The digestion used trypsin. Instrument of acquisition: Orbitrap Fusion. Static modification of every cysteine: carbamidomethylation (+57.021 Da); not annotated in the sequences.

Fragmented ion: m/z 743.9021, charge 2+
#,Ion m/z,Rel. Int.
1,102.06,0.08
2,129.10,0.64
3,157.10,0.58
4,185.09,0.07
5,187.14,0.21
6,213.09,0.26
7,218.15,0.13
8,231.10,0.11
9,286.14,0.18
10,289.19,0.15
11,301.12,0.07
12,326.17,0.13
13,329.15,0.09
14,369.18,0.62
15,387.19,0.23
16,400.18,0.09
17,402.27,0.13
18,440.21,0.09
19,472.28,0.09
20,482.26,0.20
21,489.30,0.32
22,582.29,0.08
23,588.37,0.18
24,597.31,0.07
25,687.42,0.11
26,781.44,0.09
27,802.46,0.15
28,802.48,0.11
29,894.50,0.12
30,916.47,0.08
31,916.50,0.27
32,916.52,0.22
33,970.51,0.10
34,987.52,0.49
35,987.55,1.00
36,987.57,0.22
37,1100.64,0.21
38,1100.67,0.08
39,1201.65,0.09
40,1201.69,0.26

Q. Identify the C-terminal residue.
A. K = lysine.

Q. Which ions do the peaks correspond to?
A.
218.15,y2
289.19,y3
402.27,y4
489.30,y5
588.37,y6
802.46,y8
916.50,y9
987.55,y10
1100.64,y11
1201.69,y12
157.10,b2
286.14,b3
387.19,b4
472.28,y5-NH3
970.51,y10-NH3
369.18,b4-H2O
482.26,b5-H2O
129.10,a2
301.12,internal-AND
329.15,internal-NDV
400.18,internal-ANDV
102.06,immonium E

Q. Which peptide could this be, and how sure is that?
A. GVETIANDVVSLAAK 99%